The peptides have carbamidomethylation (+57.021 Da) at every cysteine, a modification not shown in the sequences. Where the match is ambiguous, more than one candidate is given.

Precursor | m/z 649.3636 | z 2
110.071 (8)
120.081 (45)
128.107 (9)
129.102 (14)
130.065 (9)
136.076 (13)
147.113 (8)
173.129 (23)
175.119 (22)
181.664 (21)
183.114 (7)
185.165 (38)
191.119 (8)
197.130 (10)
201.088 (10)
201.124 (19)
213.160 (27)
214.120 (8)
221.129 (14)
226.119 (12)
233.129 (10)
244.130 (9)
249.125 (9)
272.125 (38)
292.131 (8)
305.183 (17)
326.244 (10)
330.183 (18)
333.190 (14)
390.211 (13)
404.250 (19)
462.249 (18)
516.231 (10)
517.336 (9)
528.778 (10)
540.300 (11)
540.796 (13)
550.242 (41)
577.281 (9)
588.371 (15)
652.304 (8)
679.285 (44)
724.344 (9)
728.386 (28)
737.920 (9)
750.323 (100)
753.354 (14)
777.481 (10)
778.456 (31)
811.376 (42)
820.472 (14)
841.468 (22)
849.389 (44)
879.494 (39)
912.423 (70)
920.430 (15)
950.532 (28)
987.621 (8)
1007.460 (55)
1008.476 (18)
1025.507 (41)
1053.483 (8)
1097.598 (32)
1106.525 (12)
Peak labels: 147.113 (y(1) +K), 305.183 (y(3) +TG), 404.250 (y(4) +V), 517.336 (y(5) +I), 588.371 (y(6) +A), 879.494 (y(8) +TW(+3.99)), 950.532 (y(9) +A), 1097.598 (y(10) +F), 201.124 (b(2) +VT), 129.102 (y(1)-H2O), 540.300 (y(10)-H2O++), 540.796 (y(10)-NH3++), 183.114 (b(2)-H2O), 330.183 (b(3)-H2O), 173.129 (a(2)), 120.081 (immonium F)
Top candidate: VTFATW(+3.99)AIVTGK
Assignment confidence: strong
Other candidates: none
Modified residues: oxidation to kynurenine on W6
Monoisotopic mass: 1296.7078 Da
Bond coverage: 8 of 11
Protein: Polyketide synthase Pks13 (pks13, I6X8D2)
Location: 1382-1393
Organism: Mycobacterium tuberculosis
Precursor neutral mass: 1296.713 Da
Residues whose order the peaks leave open: V1-T2, T5-W6, T10-G11

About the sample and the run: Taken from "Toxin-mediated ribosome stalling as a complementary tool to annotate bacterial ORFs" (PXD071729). The sample was taken from Mycobacterium tuberculosis H37Rv. Proteins were cut into peptides with trypsin. What were the spectra measured on? Orbitrap Eclipse.